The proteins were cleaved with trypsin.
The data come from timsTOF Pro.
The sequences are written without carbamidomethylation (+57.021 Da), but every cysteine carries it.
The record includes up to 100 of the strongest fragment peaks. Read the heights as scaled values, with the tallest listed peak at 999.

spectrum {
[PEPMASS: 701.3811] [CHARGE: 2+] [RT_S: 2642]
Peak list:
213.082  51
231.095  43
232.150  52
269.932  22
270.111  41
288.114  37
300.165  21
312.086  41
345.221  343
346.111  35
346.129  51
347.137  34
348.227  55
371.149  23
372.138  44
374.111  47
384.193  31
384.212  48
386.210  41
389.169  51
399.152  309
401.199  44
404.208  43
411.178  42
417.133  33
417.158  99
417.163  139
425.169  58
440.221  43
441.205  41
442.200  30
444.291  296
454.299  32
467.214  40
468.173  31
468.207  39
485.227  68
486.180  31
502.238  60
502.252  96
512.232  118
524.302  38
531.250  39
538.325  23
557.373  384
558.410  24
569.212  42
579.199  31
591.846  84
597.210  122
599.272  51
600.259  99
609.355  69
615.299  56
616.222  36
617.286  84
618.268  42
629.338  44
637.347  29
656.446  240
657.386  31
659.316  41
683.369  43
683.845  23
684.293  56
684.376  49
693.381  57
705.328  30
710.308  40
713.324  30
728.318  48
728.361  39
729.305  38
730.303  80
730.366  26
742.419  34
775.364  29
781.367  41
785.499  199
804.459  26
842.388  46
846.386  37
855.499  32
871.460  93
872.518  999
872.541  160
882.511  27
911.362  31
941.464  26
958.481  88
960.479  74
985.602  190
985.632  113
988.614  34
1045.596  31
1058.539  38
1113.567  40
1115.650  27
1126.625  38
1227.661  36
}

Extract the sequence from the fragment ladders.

Given a precursor m/z of 701.3811 and a charge of 2+, the neutral mass equals 1400.748 Da.

y ions read from the C-terminal end; the starting point is water plus a proton (19.018):
y(n) 345.221: +326.203 = a gap, left open
y(n) 444.291: +99.070 = V
y(n) 557.373: +113.082 = L/I
y(n) 656.446: +99.073 = V
y(n) 785.499: +129.053 = E
y(n) 872.518: +87.019 = S
y(n) 985.602: +113.084 = L/I
Last y -> MH+ (whole peptide): 416.15 = a gap, left open

b series, read from the N-terminus, beginning at a proton (1.007):
b(n) 288.114: +287.107 = a gap, left open
b(n) 417.163: +129.049 = E
b(n) 617.286: +200.123 = a mass that would fit L/I + S, or T + V
b(n) 958.481: +341.195 = a gap, left open
b(n) 1227.661: +269.180 = a mass that would fit L/I + R
Step from the last b ion to MH+ less water: 156.08 = R

b 1227.661 plus y 345.221 differs from the neutral mass plus two protons by 170.12 = a mass that would fit A + V, or G + L/I

Together the steps give [gap 287.107]ELSEVLV[gap 170.12]R, with each open stretch written as its mass. L stands for leucine or isoleucine, which have the same mass.

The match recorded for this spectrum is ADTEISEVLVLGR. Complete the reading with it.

Gap 287.107 -> ADT (287.112)
Gap 170.12 -> LG (170.106)
Its calculated mass is 1400.751 Da, and the precursor gives 1400.748.

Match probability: 99%
Matched peaks: b3-18 at 270.111, b3 at 288.114, y3 at 345.221, a4 at 389.169, b4-18 at 399.152, b4 at 417.163, y4 at 444.291, b5-18 at 512.232, y5 at 557.373, b6-18 at 599.272, b6 at 617.286, y6 at 656.446, b7-18 at 728.318, y7 at 785.499, y8-17 at 855.499, y8 at 872.518, b9 at 958.481, y9 at 985.602, b12 at 1227.661